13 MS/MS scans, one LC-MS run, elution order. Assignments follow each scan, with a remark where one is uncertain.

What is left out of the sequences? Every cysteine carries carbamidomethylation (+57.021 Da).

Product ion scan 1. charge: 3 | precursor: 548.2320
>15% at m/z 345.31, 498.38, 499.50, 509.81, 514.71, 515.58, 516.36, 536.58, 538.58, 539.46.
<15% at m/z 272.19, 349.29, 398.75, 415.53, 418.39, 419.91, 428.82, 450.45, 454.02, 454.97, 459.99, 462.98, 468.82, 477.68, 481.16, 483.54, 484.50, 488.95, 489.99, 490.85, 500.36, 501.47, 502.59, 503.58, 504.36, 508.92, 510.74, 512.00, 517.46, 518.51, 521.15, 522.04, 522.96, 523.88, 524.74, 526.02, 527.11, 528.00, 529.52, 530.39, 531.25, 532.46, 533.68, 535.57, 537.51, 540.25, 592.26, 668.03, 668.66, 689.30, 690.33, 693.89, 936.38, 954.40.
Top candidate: S(+79.97)GSREQAGTPASDGSR
Reliability: 0.40
Close rivals: SGS(+79.97)REQAGTPASDGSR (prob. 0.35); SGSREQAGT(+79.97)PASDGSR (prob. 0.15)
The peaks do not settle the modification site.
Fragment annotation, assuming the first: 345.31 y7 2+; 428.82 b9-H3PO4 2+; 468.82 b9-H2O 2+; 477.68 b9 2+ or b10-H3PO4 2+; 514.71 y11-H2O 2+; 515.58 parent-H3PO4 3+; 521.15 y5; 592.26 y6; 689.30 y7; 690.33 y7 isotope; 954.40 b9

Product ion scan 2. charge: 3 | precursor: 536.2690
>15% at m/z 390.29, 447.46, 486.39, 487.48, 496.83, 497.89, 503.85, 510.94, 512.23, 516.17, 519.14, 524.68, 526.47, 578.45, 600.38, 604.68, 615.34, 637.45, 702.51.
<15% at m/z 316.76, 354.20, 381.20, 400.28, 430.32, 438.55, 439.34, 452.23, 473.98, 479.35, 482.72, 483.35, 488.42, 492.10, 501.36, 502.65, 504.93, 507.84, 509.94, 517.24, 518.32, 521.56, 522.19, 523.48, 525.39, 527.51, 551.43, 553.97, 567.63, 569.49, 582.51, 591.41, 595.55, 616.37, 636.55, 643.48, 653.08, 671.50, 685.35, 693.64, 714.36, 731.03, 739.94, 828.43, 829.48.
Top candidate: KRS(+79.97)PTENVNTPVGK
Reliability: 0.95
Close rivals: n/a
Fragment annotation: 354.20 b3-H3PO4; 390.29 b6 2+; 400.28 y4; 447.46 b7 2+; 452.23 b3; 479.35 y9 2+; 496.83 b8 2+; 501.36 y5; 503.85 parent-H3PO4 3+; 553.97 b9 2+; 578.45 y11 2+; 615.34 y6; 616.37 y6 isotope; 702.51 b12 2+; 714.36 y7; 731.03 b13 2+ or y13-H2O 2+; 739.94 y13 2+; 828.43 y8; 829.48 y8 isotope

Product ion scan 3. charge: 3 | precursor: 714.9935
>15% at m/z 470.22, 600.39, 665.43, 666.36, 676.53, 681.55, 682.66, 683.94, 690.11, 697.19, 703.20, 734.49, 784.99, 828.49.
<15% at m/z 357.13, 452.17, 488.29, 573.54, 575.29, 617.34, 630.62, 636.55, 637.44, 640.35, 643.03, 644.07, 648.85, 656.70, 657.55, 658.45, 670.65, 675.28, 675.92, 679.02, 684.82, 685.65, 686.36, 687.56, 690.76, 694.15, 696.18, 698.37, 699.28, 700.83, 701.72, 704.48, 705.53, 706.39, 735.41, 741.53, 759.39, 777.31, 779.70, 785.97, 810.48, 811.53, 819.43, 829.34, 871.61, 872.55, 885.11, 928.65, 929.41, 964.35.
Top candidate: DTASLSTTPSES(+79.97)PRAQATSR
Reliability: 0.40
Close rivals: DTASLSTTPSESPRAQATS(+79.97)R (prob. 0.20); DTASLSTTPS(+79.97)ESPRAQATSR (prob. 0.15); DTASLSTTPSESPRAQAT(+79.97)SR (prob. 0.10)
The peaks do not settle the modification site.
Fragment annotation, assuming the first: 357.13 b4-H2O; 470.22 b5-H2O; 488.29 b5; 575.29 b6; 643.03 y18 3+; 683.94 y12 2+; 734.49 y13 2+; 759.39 b8-H2O; 777.31 b8; 784.99 y14 2+; 828.49 y15 2+; 885.11 y16 2+; 928.65 y17 2+

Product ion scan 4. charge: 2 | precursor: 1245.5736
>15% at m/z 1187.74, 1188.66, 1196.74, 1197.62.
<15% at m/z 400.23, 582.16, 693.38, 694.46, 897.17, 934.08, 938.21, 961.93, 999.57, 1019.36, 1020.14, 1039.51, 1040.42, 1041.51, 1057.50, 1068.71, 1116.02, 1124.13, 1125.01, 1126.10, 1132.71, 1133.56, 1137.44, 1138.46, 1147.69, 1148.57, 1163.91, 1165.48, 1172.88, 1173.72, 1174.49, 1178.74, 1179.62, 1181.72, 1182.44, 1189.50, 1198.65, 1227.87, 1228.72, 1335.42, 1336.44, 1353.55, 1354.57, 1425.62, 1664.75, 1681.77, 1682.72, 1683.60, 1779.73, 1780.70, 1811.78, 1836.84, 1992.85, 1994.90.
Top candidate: GSPIVQEPEEASEPKEESS(+79.97)PRK
Reliability: 0.75
Close rivals: GSPIVQEPEEASEPKEES(+79.97)SPRK (prob. 0.15); GSPIVQEPEEAS(+79.97)EPKEESSPRK (prob. 0.10)
The peaks do not settle the modification site.
Fragment annotation, assuming the first: 400.23 y3; 1039.51 y9-H3PO4; 1040.42 y8; 1041.51 y8 isotope; 1068.71 y18 2+; 1196.74 parent-H3PO4 2+; 1681.77 y15-H3PO4; 1779.73 y15; 1780.70 y15 isotope; 1992.85 b19-H3PO4

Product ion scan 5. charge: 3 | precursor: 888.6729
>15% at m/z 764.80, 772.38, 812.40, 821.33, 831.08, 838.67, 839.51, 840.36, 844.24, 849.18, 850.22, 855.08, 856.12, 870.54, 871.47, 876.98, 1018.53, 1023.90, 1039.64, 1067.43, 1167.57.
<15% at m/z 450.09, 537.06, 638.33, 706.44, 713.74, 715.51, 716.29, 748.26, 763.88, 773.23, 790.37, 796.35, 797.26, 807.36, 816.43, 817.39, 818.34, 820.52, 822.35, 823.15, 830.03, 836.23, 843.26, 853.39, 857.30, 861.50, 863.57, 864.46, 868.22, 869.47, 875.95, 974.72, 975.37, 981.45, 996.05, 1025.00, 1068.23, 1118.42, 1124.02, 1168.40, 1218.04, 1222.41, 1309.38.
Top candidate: ASATSLSGS(+79.97)DS(+79.97)ETEGKQPCSDDFK
Reliability: 0.20
Close rivals: ASATSLSGS(+79.97)DSETEGKQPCS(+79.97)DDFK (prob. 0.20); ASATSLSGSDS(+79.97)ETEGKQPCS(+79.97)DDFK (prob. 0.20); ASATSLSGSDSET(+79.97)EGKQPCS(+79.97)DDFK (prob. 0.05)
The peaks do not settle the modification site.
Fragment annotation, assuming the first: 812.40 y21 3+; 836.23 y22 3+; 850.22 b17-H3PO4 2+; 856.12 parent-H3PO4 3+; 868.22 y7; 1018.53 b19-H2O 2+ or y18-H3PO4 2+; 1023.90 y17 2+; 1067.43 y18 2+; 1118.42 y20-H3PO4 2+; 1124.02 y19 2+; 1167.57 y20 2+; 1218.04 y21 2+

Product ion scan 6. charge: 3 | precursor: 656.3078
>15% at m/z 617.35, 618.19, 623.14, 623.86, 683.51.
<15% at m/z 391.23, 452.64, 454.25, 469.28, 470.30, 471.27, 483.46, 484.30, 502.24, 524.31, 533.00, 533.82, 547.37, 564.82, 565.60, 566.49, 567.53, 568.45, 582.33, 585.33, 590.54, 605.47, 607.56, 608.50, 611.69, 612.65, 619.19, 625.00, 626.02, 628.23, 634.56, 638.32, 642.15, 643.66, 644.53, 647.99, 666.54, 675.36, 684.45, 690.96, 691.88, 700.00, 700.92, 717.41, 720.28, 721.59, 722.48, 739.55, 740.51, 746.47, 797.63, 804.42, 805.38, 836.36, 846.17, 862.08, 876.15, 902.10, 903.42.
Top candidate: SEDRPSS(+79.97)PQVSVAAVETK
Reliability: 0.70
Close rivals: SEDRPS(+79.97)SPQVSVAAVETK (prob. 0.20); S(+79.97)EDRPSSPQVSVAAVETK (prob. 0.10)
The peaks do not settle the modification site.
Fragment annotation, assuming the first: 547.37 y5; 585.33 b5; 623.86 parent-H3PO4 3+; 717.41 y7; 804.42 y8; 805.38 y8 isotope; 862.08 b17-H3PO4 2+; 903.42 y9

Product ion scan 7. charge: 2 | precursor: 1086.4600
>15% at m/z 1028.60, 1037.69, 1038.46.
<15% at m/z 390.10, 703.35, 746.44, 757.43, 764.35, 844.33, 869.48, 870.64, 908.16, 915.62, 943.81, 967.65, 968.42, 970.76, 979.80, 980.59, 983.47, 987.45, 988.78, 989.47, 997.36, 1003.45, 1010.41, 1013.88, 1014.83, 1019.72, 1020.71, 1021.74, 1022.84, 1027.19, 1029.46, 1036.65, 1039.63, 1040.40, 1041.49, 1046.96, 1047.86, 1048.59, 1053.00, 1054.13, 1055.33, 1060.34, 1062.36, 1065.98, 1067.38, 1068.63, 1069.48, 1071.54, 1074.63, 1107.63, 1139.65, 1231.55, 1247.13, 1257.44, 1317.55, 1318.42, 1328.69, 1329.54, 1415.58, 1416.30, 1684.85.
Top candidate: MGPSSSPIPSPS(+79.97)PS(+79.97)PTDSKR
Reliability: 0.60
Close rivals: MGPSSSPIPS(+79.97)PSPS(+79.97)PTDSKR (prob. 0.35)
The peaks do not settle the modification site.
Fragment annotation, assuming the first: 703.35 y6; 764.35 y14-H3PO4 2+; 869.48 y8-H3PO4; 967.65 y8; 1036.65 y9-H3PO4; 1037.69 parent-H3PO4 2+; 1107.63 b12-H3PO4; 1317.55 y12-H3PO4

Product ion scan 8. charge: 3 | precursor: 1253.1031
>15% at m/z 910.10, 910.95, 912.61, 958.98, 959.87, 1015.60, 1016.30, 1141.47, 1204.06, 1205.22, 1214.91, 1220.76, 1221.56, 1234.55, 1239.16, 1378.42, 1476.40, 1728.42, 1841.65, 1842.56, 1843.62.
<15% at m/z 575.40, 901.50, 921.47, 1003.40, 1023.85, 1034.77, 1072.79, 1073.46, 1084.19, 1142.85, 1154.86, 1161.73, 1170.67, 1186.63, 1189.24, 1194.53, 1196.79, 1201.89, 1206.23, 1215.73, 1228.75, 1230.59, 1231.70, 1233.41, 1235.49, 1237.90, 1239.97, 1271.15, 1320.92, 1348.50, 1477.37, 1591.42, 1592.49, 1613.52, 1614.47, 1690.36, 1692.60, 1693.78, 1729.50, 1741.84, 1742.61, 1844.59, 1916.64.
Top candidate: FSEM(+15.99)M(+15.99)DHMGGDEDVDLPEVDGADDDSQDS(+79.97)DDEK
Reliability: 0.35
Close rivals: FSEM(+15.99)M(+15.99)DHMGGDEDVDLPEVDGADDDS(+79.97)QDSDDEK (prob. 0.25); FSEM(+15.99)MDHM(+15.99)GGDEDVDLPEVDGADDDSQDS(+79.97)DDEK (prob. 0.15); FSEMM(+15.99)DHM(+15.99)GGDEDVDLPEVDGADDDSQDS(+79.97)DDEK (prob. 0.15)
The peaks do not settle the modification site.
Fragment annotation, assuming the first: 575.40 y5-H3PO4; 910.10 b7 or y16 2+; 921.47 b16 2+; 958.98 y17 2+; 1003.40 y8; 1015.60 y18 2+; 1023.85 y19-H3PO4 2+; 1034.77 b18 2+; 1072.79 y19 2+; 1084.19 b19 2+; 1141.47 b20 2+; 1204.06 y32 3+; 1220.76 parent-H3PO4 3+; 1233.41 y10; 1320.92 b24 2+; 1348.50 y11; 1378.42 y13-H3PO4 or b25 2+; 1476.40 y13; 1477.37 y13 isotope; 1591.42 y14; 1613.52 b14; 1614.47 b14 isotope; 1690.36 y15; 1692.60 b31-H3PO4 2+; 1728.42 b15; 1729.50 b15 isotope; 1741.84 b31 2+; 1841.65 b16; 1842.56 b16 isotope; 1916.64 y17

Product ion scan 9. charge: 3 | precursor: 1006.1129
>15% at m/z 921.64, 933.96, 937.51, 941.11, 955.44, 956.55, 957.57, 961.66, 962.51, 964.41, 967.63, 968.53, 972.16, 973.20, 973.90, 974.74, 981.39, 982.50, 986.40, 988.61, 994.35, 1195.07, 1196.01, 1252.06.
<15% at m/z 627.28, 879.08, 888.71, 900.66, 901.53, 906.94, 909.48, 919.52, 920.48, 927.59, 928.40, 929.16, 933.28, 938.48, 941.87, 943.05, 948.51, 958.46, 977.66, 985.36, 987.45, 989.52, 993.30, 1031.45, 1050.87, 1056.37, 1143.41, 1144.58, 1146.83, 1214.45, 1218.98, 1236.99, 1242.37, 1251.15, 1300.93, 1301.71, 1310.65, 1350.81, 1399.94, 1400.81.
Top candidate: M(+15.99)APTPIPTRS(+79.97)PSDS(+79.97)STASTPIAEQIER
Reliability: 0.15
Close rivals: M(+15.99)APTPIPTRS(+79.97)PS(+79.97)DSSTASTPIAEQIER (prob. 0.15); M(+15.99)APTPIPTRS(+79.97)PSDSS(+79.97)TASTPIAEQIER (prob. 0.15); M(+15.99)APTPIPTRS(+79.97)PSDSST(+79.97)ASTPIAEQIER (prob. 0.05)
The peaks do not settle the modification site.
Fragment annotation, assuming the first: 627.28 b6; 937.51 b17 2+ or y8-H2O; 955.44 y8; 956.55 y8 isotope; 957.57 y26 3+; 973.90 parent-H3PO4 3+; 981.39 b9 or b18 2+; 982.50 b19-H3PO4 2+; 1031.45 b19 2+ or b20-H3PO4 2+; 1143.41 y10; 1144.58 y10 isotope; 1214.45 y11; 1252.06 y22 2+; 1300.93 y23 2+ or b24 2+; 1399.94 y25 2+

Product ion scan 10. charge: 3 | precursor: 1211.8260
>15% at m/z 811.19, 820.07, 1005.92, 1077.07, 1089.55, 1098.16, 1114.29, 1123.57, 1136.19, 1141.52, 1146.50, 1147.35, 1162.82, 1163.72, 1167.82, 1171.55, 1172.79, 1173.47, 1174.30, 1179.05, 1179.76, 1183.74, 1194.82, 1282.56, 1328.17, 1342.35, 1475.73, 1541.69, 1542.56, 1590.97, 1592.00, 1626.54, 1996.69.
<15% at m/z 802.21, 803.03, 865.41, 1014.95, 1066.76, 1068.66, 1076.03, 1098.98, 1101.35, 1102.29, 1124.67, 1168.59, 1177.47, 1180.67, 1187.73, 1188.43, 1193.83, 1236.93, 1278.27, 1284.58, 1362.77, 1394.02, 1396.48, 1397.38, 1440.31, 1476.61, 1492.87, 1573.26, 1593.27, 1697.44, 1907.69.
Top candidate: no confident match

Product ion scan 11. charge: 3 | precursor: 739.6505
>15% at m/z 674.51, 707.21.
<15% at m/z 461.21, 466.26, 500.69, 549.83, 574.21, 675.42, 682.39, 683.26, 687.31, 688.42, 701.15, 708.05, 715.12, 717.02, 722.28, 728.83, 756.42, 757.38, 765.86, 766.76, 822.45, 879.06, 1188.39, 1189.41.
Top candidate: SPFEIIS(+79.97)PPAS(+79.97)PPEM(+15.99)TGQR
Reliability: 0.85
Close rivals: n/a
Fragment annotation: 466.26 y8 2+; 682.39 y12 2+; 687.31 b6; 688.42 b6 isotope; 707.21 parent-H3PO4 3+; 717.02 y13-H3PO4 2+; 765.86 y13 2+

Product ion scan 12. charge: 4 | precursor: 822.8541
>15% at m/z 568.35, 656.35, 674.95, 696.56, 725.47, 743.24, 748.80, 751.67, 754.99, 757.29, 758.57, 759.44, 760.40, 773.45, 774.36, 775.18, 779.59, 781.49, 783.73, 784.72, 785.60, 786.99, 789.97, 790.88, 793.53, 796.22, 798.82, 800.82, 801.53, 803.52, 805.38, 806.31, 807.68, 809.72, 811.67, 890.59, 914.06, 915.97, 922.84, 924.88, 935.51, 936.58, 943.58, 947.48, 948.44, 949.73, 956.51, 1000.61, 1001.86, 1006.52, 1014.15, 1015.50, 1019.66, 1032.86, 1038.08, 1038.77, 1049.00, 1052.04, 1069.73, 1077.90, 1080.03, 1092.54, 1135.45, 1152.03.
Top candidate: SAPPAGDEPLAETES(+79.97)ES(+79.97)EAELAGFSPVVDVK
Reliability: 0.25
Close rivals: SAPPAGDEPLAET(+79.97)ES(+79.97)ESEAELAGFSPVVDVK (prob. 0.20); SAPPAGDEPLAET(+79.97)ESES(+79.97)EAELAGFSPVVDVK (prob. 0.10); S(+79.97)APPAGDEPLAETES(+79.97)ESEAELAGFSPVVDVK (prob. 0.10)
The peaks do not settle the modification site.
Fragment annotation, assuming the first: 656.35 y6; 743.24 y7; 890.59 y8; 935.51 b10; 947.48 y9; 948.44 y9 isotope; 1006.52 b11; 1077.90 y19 2+; 1135.45 b12

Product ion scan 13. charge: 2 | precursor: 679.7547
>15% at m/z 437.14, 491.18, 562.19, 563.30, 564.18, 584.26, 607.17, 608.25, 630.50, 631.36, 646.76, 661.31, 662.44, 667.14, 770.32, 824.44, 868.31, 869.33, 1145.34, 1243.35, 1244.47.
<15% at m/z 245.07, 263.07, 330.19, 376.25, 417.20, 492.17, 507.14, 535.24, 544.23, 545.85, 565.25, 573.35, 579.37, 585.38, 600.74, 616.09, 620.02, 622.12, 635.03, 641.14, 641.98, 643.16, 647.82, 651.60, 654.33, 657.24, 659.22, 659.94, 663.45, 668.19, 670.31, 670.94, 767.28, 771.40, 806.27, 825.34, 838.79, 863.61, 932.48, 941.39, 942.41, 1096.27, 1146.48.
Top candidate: GFS(+79.97)YFGEDLM(+15.99)P
Reliability: 0.99
Close rivals: n/a
Fragment annotation: 245.07 y2-H2O; 263.07 y2; 376.25 y3; 437.14 b4-H3PO4; 491.18 y4; 492.17 y4 isotope; 507.14 a4; 535.24 b4; 584.26 b5-H3PO4; 585.38 b5-H3PO4 isotope; 630.50 parent-H3PO4 2+; 641.14 b6-H3PO4; 659.22 y6-H2O; 670.94 parent-H2O 2+; 770.32 b7-H3PO4; 771.40 b7-H3PO4 isotope; 806.27 y7-H2O; 824.44 y7; 825.34 y7 isotope; 868.31 b7; 869.33 b7 isotope; 1096.27 b9; 1145.34 b10-H3PO4; 1146.48 b10-H3PO4 isotope; 1243.35 b10; 1244.47 b10 isotope

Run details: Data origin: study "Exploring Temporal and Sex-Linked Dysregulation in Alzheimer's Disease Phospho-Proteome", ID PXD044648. The specimen is from Mus musculus. Digestion: trypsin. Data were collected with CID fragmentation on LTQ Orbitrap Elite. Low-resolution MS/MS; allow 0.5 m/z on fragment masses.